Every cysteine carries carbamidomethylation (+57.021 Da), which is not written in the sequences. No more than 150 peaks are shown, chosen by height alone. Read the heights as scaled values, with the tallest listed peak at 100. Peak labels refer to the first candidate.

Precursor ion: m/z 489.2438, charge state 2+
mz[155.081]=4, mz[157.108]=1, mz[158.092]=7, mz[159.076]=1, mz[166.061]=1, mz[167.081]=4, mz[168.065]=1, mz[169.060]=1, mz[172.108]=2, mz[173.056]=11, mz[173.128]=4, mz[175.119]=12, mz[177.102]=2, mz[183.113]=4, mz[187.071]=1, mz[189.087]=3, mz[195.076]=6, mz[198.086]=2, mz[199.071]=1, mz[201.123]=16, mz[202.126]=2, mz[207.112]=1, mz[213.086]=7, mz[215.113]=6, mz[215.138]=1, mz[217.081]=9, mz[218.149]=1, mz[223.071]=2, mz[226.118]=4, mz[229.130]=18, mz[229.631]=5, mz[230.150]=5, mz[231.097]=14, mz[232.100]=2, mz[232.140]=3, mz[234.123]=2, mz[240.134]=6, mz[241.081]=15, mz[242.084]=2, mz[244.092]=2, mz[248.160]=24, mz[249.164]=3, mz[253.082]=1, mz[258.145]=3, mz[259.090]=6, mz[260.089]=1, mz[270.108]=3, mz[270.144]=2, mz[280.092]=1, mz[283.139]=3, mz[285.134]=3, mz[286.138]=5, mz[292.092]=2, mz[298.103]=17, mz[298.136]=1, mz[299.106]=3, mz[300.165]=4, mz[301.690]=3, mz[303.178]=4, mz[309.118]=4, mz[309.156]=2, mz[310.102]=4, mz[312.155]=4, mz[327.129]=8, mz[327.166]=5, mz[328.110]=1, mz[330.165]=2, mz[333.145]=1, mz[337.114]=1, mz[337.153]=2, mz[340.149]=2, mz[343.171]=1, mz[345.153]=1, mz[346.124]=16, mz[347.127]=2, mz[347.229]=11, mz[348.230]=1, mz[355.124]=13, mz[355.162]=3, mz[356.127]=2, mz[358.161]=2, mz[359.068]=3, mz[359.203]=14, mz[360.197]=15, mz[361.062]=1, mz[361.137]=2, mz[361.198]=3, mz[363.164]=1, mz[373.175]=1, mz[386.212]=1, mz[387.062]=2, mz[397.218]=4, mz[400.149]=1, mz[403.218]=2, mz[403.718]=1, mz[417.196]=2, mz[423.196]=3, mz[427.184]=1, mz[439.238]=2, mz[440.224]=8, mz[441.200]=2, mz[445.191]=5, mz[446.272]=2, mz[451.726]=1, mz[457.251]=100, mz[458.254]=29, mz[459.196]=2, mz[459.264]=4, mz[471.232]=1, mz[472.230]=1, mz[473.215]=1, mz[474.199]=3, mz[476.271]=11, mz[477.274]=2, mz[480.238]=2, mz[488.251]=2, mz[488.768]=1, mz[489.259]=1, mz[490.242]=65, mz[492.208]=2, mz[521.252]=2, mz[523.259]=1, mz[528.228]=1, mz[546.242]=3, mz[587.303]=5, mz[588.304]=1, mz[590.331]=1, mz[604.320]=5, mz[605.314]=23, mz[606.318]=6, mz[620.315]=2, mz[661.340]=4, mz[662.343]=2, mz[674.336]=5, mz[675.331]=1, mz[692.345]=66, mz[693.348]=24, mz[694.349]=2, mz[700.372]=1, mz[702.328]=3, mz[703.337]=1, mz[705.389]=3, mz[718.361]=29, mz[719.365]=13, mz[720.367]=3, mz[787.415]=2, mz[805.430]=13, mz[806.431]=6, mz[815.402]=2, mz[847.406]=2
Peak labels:
248.16  y_2 +TK
347.23  y_3 +V
476.27  y_4 +E
605.31  y_5 +E
692.35  y_6 +S
805.43  y_7 +L
403.22  y_7^2
173.06  b_2 +GD
286.14  b_3 +L
373.18  b_4 +S
230.15  y_2-H2O
587.30  y_5-H2O
674.34  y_6-H2O
787.42  y_7-H2O
451.73  y_8-H2O^2
355.16  b_4-H2O
258.15  a_3
480.24  p-H2O^2
312.16  internal-LSE-H2O
330.17  internal-LSE
340.15  internal-EEV-H2O
346.12  internal-SEE
358.16  internal-EEV
445.19  internal-DLSE
249.16  y_2 iso1
347.13  internal-SEE iso1
348.23  y_3 iso1
403.72  y_7^2 iso1
477.27  y_4 iso1
588.30  y_5-H2O iso1
606.32  y_5 iso1
693.35  y_6 iso1
694.35  y_6 iso2
806.43  y_7 iso1
Candidates:
* GDLSEEVTK (0.99)
Mods: none
Bond coverage: 6 of 8
From protein: Malate synthase G (glcB, Q5LPK9)
Protein's organism: Ruegeria pomeroyi
Order not fixed by the main ion series: G1-D2, T8-K9
Likely interfering peptide: EEGGFPGAGR (2+), giving y_1 175.12, y_2 232.14, b_2 259.09, y_3 303.18, y_4 360.20, y_5 457.25, y_6 604.32, y_7 661.34, y_8 718.36, y_9 847.41

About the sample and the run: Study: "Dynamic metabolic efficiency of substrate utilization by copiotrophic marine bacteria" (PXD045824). Species listed for the study: Alteromonas macleodii and Ruegeria pomeroyi DSS-3. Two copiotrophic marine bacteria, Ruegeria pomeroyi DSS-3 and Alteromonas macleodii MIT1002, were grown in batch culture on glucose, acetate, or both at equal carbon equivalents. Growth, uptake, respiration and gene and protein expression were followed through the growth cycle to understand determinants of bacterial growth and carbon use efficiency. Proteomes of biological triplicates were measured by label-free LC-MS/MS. Peptides were produced with trypsin as the protease. The instrument in this experiment was Orbitrap Fusion.